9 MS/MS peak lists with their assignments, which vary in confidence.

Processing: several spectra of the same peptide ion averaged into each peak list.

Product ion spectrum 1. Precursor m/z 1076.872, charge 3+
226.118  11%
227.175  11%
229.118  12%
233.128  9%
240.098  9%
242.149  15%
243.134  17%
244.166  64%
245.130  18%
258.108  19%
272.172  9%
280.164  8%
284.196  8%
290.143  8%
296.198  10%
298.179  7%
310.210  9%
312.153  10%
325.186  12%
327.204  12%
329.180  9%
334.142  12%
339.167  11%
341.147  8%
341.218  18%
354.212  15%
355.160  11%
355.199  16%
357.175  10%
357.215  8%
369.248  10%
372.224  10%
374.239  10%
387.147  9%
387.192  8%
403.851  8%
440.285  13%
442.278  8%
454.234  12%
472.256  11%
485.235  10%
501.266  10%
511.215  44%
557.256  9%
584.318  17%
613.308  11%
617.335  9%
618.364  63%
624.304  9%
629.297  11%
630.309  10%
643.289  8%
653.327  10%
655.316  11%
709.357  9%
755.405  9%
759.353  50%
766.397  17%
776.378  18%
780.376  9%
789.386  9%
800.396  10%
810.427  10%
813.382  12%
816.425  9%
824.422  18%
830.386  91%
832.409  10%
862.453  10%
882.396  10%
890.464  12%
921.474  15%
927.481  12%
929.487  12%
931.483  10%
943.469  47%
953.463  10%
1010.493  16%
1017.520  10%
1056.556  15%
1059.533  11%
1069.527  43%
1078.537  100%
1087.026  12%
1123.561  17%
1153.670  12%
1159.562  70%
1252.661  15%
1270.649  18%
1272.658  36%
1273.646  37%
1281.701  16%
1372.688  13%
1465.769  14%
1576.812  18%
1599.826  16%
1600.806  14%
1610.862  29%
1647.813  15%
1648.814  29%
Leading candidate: LGLPTDNLNMLSETSIEQICLIAEEEQPK
Conf.: probable, 90%
PTMs: none; Elemental formula: C138H230N34O50S2
Fragment assignments: {"y(2)": 244.166, "b(3)": 284.196, "y(3)-H2O": 354.212, "int EQP": 355.160, "y(3)-NH3": 355.199, "y(3)": 372.224, "int EEQ": 387.147, "int LNML": 472.256, "y(4)": 501.266, "y(5)": 630.309, "y(6)": 759.353, "y(7)": 830.386, "b(9)-NH3": 921.474, "y(8)": 943.469, "y(9)": 1056.556, "b(10)": 1069.527, "y(10)": 1159.562, "y(11)": 1272.658, "y(11)+i": 1273.646}

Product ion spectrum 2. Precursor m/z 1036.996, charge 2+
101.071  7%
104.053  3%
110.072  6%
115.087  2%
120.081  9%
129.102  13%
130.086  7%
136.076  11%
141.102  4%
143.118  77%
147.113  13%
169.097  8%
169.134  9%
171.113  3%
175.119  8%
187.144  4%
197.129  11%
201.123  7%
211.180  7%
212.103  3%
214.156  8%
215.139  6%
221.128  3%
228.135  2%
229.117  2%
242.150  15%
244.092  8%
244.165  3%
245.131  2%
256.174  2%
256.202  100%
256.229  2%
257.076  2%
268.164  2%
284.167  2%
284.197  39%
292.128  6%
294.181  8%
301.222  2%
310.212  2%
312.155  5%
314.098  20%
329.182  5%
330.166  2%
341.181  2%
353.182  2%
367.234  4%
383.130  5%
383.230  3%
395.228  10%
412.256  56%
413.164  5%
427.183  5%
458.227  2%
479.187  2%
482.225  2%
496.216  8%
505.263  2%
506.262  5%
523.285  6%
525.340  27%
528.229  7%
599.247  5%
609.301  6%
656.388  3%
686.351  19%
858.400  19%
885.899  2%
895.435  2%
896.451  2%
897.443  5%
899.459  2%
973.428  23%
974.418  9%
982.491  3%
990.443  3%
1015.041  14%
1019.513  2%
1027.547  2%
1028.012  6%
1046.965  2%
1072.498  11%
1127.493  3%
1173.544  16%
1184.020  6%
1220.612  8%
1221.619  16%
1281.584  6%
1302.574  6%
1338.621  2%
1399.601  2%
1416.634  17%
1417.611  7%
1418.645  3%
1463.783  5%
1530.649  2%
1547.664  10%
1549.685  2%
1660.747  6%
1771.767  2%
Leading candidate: [Carboxymethyl]-LIQLMNETVDGDYQTFK
Conf.: confident, 99%
PTMs: carboxymethylation on the N-terminus; Elemental formula: C91H141N21O32S
Fragment assignments: {"imm. Q": 101.071, "imm. M": 104.053, "imm. F": 120.081, "y(1)-H2O": 129.102, "y(1)-NH3": 130.086, "imm. Y": 136.076, "y(1)": 147.113, "y(2)": 294.181, "int ETV-H2O": 312.155, "int ETV": 330.166, "y(3)": 395.228, "y(4)-NH3": 506.262, "y(4)": 523.285, "y(9)-NH3²⁺": 528.229, "y(5)": 686.351, "y(7)": 858.400, "y(15)-H2O²⁺": 885.899, "y(8)": 973.428, "y(8)+i": 974.418, "y(9)": 1072.498, "y(10)": 1173.544, "y(11)": 1302.574, "y(12)-NH3": 1399.601, "y(12)": 1416.634, "y(13)-NH3": 1530.649, "y(13)": 1547.664, "y(14)": 1660.747, "y(15)-NH3": 1771.767}

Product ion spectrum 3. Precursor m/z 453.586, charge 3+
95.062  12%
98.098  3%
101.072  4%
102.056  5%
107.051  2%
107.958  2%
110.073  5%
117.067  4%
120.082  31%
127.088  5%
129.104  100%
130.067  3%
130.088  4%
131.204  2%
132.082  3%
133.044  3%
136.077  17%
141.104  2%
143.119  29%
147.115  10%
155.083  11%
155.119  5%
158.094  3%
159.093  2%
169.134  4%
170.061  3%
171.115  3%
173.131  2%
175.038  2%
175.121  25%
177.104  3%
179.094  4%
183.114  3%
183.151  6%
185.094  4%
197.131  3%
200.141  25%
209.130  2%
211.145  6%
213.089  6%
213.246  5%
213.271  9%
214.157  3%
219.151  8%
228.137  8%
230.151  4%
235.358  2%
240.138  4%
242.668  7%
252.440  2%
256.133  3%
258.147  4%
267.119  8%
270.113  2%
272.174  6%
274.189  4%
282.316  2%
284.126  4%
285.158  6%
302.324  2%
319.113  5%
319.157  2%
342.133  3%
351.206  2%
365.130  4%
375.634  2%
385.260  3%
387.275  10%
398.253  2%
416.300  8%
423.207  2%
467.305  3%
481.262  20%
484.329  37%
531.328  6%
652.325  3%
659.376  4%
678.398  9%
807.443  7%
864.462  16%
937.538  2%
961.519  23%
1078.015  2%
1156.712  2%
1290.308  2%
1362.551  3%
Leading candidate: [Carbamidomethyl]-VAGIPGEFDKLR
Conf.: confident, 99%
PTMs: carbamidomethylation on the N-terminus; Elemental formula: C61H99N17O18
Fragment assignments: {"imm. E": 102.056, "imm. F": 120.082, "int PG-CO": 127.088, "a(1)": 129.104, "int GI-CO": 143.119, "int PG": 155.083, "y(1)-NH3": 158.094, "int GI": 171.115, "y(1)": 175.121, "int IP-CO": 183.151, "a(2)": 200.141, "int IP": 211.145, "b(2)": 228.137, "int PGE": 284.126, "b(3)": 285.158, "y(3)": 416.300, "y(8)²⁺": 481.262, "y(4)": 531.328, "y(5)": 678.398, "y(6)": 807.443, "y(7)": 864.462, "y(8)": 961.519}

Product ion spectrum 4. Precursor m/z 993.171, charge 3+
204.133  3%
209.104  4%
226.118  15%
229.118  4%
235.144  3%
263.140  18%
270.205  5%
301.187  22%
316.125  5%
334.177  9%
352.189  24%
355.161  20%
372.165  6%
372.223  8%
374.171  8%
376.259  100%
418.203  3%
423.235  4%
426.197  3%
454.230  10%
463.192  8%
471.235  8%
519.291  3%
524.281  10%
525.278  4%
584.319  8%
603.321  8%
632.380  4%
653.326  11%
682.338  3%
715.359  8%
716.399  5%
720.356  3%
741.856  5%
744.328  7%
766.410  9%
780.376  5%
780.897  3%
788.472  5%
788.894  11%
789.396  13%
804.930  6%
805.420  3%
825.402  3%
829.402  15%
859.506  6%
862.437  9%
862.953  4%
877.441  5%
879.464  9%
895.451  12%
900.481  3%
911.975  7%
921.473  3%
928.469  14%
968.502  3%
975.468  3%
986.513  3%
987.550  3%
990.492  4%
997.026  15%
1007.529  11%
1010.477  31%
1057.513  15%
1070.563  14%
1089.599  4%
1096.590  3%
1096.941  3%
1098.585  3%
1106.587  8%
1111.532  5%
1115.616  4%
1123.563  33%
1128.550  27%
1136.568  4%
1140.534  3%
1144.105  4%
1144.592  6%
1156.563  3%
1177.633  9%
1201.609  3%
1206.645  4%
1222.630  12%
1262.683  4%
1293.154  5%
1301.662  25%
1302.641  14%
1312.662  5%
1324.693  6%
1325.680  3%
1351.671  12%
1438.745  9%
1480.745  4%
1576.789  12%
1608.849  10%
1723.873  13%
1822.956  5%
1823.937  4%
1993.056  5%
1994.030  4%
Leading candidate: AVAEGANMPTTIEATEL[Oxidation]FQQAGVLFAPGK
Conf.: probable, 90%
PTMs: oxidation on L17; Elemental formula: C132H209N33O43S
Fragment assignments: {"y(2)": 204.133, "y(3)": 301.187, "y(4)": 372.223, "y(5)": 519.291, "y(6)": 632.380, "b(8)": 744.328, "y(8)": 788.472, "y(9)": 859.506, "y(10)": 987.550, "y(11)-NH3": 1098.585, "y(11)": 1115.616, "b(12)": 1156.563, "y(12)": 1262.683}

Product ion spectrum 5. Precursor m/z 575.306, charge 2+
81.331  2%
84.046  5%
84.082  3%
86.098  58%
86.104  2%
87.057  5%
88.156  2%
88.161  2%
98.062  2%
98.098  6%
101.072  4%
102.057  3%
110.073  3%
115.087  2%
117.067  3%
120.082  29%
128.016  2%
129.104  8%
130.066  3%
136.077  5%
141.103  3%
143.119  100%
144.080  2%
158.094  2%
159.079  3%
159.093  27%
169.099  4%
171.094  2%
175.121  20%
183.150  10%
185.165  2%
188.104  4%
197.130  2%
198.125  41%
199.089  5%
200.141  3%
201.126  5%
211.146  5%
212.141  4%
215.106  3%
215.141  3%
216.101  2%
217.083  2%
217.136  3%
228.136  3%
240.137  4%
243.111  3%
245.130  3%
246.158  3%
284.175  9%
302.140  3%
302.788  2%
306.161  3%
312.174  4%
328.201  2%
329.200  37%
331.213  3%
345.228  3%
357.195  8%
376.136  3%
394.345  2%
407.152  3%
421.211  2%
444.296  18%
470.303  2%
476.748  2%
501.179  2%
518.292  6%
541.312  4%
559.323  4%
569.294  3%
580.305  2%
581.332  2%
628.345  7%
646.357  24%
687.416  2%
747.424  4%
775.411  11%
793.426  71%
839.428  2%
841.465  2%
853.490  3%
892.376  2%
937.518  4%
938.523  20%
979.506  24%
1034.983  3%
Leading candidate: [Carbamidomethyl]-LWFSDVVAR
Conf.: confident, 99%
PTMs: carbamidomethylation on the N-terminus; Elemental formula: C54H80N14O14
Fragment assignments: {"imm. L/I": 86.098, "imm. F": 120.082, "a(1)": 143.119, "y(1)-NH3": 158.094, "imm. W": 159.093, "y(1)": 175.121, "int DV": 215.106, "y(2)": 246.158, "int SDV": 302.140, "y(3)-NH3": 328.201, "a(2)": 329.200, "y(3)": 345.228, "b(2)": 357.195, "y(4)": 444.296, "y(5)-H2O": 541.312, "y(5)": 559.323, "y(6)-H2O": 628.345, "y(6)": 646.357, "y(7)-H2O": 775.411, "y(7)": 793.426, "y(8)": 979.506}

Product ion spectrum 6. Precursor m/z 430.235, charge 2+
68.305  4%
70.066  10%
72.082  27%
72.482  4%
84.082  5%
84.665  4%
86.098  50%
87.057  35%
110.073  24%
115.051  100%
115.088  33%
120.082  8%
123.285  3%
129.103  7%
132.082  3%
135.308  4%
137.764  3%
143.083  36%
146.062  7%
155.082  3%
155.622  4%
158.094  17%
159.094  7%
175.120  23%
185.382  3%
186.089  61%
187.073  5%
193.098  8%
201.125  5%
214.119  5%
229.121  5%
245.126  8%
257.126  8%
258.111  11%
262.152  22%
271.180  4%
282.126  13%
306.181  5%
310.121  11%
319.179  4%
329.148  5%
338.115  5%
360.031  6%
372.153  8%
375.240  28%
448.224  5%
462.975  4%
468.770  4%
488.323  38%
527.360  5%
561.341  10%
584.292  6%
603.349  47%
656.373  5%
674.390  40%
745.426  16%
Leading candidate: [Carbamyl]-AAADLISR
Conf.: confident, 99%
PTMs: carbamylation on the N-terminus; Elemental formula: C35H62N12O13
Fragment assignments: {"imm. L/I": 86.098, "a(1)": 87.057, "b(1)": 115.051, "int AA-CO": 115.088, "int AA": 143.083, "a(2)": 158.094, "y(1)": 175.120, "b(2)": 186.089, "int AD": 187.073, "int IS": 201.125, "int DL": 229.121, "y(2)-NH3": 245.126, "b(3)": 257.126, "int AAD": 258.111, "y(2)": 262.152, "b(4)": 372.153, "y(3)": 375.240, "y(4)": 488.323, "y(5)": 603.349, "y(6)-H2O": 656.373, "y(6)": 674.390, "y(7)": 745.426}

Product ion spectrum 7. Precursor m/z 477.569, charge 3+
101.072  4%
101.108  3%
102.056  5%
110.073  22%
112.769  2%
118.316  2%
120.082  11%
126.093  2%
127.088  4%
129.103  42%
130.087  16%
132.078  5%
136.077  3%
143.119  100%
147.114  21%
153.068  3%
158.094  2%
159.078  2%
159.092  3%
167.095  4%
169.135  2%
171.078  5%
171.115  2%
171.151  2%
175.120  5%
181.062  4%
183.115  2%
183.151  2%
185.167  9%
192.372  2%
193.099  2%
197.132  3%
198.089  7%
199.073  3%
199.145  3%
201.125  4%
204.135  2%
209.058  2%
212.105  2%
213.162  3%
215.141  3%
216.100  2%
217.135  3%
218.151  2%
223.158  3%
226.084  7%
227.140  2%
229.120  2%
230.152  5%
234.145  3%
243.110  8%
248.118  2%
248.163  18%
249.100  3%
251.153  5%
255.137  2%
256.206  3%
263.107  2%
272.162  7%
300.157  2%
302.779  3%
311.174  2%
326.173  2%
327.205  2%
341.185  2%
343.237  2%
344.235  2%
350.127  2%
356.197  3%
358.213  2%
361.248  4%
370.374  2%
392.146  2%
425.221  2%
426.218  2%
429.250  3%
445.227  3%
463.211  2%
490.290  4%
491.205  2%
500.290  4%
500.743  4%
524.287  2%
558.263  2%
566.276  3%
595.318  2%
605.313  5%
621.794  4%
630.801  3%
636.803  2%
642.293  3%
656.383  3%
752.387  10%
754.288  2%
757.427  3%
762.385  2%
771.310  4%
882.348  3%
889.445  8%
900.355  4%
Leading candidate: [Carbamidomethyl]-LENQHFDEITK
Conf.: confident, 98%
PTMs: carbamidomethylation on the N-terminus; Elemental formula: C62H95N17O22
Fragment assignments: {"imm. Q": 101.072, "imm. K": 101.108, "imm. E": 102.056, "imm. H": 110.073, "imm. F": 120.082, "y(1)-H2O": 129.103, "y(1)-NH3": 130.087, "a(1)": 143.119, "y(1)": 147.114, "b(1)": 171.115, "int IT-H2O": 197.132, "int IT": 215.141, "y(2)-H2O": 230.152, "int NQ": 243.110, "y(2)": 248.163, "int FD": 263.107, "a(2)": 272.162, "b(2)": 300.157, "y(3)-H2O": 343.237, "y(3)": 361.248, "int FDE": 392.146, "y(7)²⁺": 445.227, "y(4)": 490.290, "y(8)-NH3²⁺": 500.743, "y(9)²⁺": 566.276, "y(5)": 605.313, "y(10)-H2O²⁺": 621.794, "y(10)²⁺": 630.801, "y(6)": 752.387, "y(7)": 889.445}

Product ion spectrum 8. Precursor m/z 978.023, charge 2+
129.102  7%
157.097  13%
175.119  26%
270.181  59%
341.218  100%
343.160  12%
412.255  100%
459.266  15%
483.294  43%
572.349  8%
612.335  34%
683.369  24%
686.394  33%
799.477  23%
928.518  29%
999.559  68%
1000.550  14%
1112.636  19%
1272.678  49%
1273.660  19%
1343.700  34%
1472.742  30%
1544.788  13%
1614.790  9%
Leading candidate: [Carbamyl]-LIAAAEAC[Carbamidomethyl]IAELNLNAVR
Conf.: confident, 99%
PTMs: carbamylation on the N-terminus and carbamidomethylation on C8; Elemental formula: C83H143N25O27S
Fragment assignments: {"a(1)": 129.102, "b(1)": 157.097, "y(1)": 175.119, "b(2)": 270.181, "b(3)": 341.218, "int AAAE": 343.160, "b(4)": 412.255, "y(4)": 459.266, "b(5)": 483.294, "y(5)": 572.349, "b(6)": 612.335, "b(7)": 683.369, "y(6)": 686.394, "y(7)": 799.477, "y(8)": 928.518, "y(9)": 999.559, "y(9)+i": 1000.550, "y(10)": 1112.636, "y(11)": 1272.678, "y(11)+i": 1273.660, "y(12)": 1343.700, "y(13)": 1472.742}

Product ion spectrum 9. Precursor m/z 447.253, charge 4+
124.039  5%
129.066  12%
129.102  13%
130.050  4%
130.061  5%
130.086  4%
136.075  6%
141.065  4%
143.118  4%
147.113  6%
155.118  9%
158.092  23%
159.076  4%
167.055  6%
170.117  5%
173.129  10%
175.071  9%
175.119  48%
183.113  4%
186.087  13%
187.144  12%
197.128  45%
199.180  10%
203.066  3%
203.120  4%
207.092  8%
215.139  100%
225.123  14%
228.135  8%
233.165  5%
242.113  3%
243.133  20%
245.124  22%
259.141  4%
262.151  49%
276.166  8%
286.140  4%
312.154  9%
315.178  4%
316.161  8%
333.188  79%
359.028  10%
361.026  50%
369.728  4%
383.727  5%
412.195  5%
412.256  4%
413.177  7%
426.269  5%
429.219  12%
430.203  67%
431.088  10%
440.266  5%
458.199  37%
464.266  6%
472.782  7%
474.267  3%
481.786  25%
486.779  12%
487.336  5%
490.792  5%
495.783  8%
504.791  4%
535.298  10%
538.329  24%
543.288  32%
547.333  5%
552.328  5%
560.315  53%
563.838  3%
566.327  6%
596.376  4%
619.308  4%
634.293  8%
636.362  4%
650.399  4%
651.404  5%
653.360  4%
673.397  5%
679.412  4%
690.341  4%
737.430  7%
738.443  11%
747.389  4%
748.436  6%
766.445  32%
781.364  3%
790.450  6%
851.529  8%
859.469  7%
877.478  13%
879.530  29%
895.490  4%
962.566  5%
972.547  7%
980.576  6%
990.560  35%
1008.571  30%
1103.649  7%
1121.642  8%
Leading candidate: EISLM[Carbamidomethyl]KPGSLLINASR
Conf.: likely, 65%
Competing matches: EISLMK[Carbamidomethyl]PGSLLINASR (unlikely, 25%)
Fragment assignments for the leading candidate: {"int AS-H2O": 141.065, "y(1)-NH3": 158.092, "int AS": 159.076, "y(1)": 175.119, "int NA": 186.087, "a(2)": 215.139, "b(2)-H2O": 225.123, "int IN": 228.135, "int PGS": 242.113, "b(2)": 243.133, "y(2)-NH3": 245.124, "y(2)": 262.151, "b(3)-H2O": 312.154, "y(3)-H2O": 315.178, "y(3)-NH3": 316.161, "y(3)": 333.188, "int LINA": 412.256, "y(4)-H2O": 429.219, "y(4)-NH3": 430.203, "y(5)-NH3": 543.288, "y(5)": 560.315, "y(6)": 673.397}

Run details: The biological material was derived from Escherichia coli. Acquired with HCD fragmentation.